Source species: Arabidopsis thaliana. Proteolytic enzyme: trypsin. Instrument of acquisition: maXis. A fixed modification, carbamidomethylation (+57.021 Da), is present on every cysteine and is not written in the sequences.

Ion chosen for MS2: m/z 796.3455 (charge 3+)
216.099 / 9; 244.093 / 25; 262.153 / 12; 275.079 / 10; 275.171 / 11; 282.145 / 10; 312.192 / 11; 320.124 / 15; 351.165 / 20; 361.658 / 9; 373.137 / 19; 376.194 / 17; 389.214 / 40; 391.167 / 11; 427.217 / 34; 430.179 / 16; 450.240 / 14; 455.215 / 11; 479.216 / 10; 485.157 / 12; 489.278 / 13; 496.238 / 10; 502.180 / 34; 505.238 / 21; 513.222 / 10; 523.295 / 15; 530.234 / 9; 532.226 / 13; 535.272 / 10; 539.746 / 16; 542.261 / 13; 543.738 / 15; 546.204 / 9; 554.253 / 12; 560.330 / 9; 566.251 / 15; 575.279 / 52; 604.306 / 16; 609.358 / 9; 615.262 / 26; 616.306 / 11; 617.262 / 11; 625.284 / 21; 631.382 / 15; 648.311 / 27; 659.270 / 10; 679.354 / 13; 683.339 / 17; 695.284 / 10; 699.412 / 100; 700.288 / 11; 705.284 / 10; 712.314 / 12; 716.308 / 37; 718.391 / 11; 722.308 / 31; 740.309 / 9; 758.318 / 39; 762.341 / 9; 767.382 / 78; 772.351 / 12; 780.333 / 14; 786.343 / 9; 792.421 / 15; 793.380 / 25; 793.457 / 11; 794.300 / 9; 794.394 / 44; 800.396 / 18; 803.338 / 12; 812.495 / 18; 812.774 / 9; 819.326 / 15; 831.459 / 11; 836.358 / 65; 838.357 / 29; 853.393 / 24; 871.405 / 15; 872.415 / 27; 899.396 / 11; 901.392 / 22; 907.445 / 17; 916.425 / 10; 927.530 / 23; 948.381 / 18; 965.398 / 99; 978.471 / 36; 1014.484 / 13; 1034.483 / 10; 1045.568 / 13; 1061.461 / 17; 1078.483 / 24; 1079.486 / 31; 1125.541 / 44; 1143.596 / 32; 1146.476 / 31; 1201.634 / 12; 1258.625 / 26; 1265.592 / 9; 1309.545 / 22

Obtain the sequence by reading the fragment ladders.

The precursor ion at m/z 796.3455 carries charge 3+, so its neutral mass is 2386.015 Da.

Beginning at water plus a proton (19.018), read the y ions from the C-terminus:
y2 275.171: +256.153 = a gap (could be K + Q, in either order)
y3 389.214: +114.043 = N
y(n) 575.279: +186.065 = a gap (could be W, or A + D, or E + G, in either order)
y(n) 722.308: +147.029 = M(+15.99)
y(n) 836.358: +114.050 = N
y(n) 965.398: +129.040 = E
y(n) 1078.483: +113.085 = L/I
Spacing between the final y ion and MH+: 1308.54 = a gap of unknown composition

The b ladder begins at 1.007 (a proton) and is read from the N-terminus:
b2 244.093: +243.086 = a gap (could be D + Q, or E + N, or G + W, in either order)
b3 373.137: +129.044 = E
b4 502.180: +129.043 = E
b5 615.262: +113.082 = L/I
b6 716.308: +101.046 = T
b7 803.338: +87.030 = S
b8 916.425: +113.087 = L/I
b10 1146.476: +230.051 = a mass that would fit D + D
b11 1309.545: +163.069 = Y

Partial sequence: [gap 243.086]EELTSL[gap 230.051]YLENM[Oxidation][gap 186.065]N[gap 256.153]. Mass does not tell L from I, so L stands for either.

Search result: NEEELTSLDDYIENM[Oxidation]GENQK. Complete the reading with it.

243.086 = NE (calculated 243.086)
230.051 = DD (calculated 230.054)
186.065 = GE (calculated 186.064)
256.153 = QK (calculated 256.154)
The peptide's calculated mass is 2386.012 Da.

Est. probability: 0.99
Explained peaks: a2 = 216.099 | b2 = 244.093 | y2 = 275.171 | y6²⁺ = 361.658 | b3 = 373.137 | y3 = 389.214 | b4-NH3 = 485.157 | b4 = 502.180 | y9²⁺ = 539.746 | y5 = 575.279 | b5 = 615.262 | y6-NH3 = 705.284 | b6 = 716.308 | y6 = 722.308 | b7 = 803.338 | y7-NH3 = 819.326 | y7 = 836.358 | b8-NH3 = 899.396 | b8 = 916.425 | y8-NH3 = 948.381 | y8 = 965.398 | y9-CH4SO = 1014.484 | y9-NH3 = 1061.461 | y9 = 1078.483 | y9 13C = 1079.486 | b10 = 1146.476 | b11 = 1309.545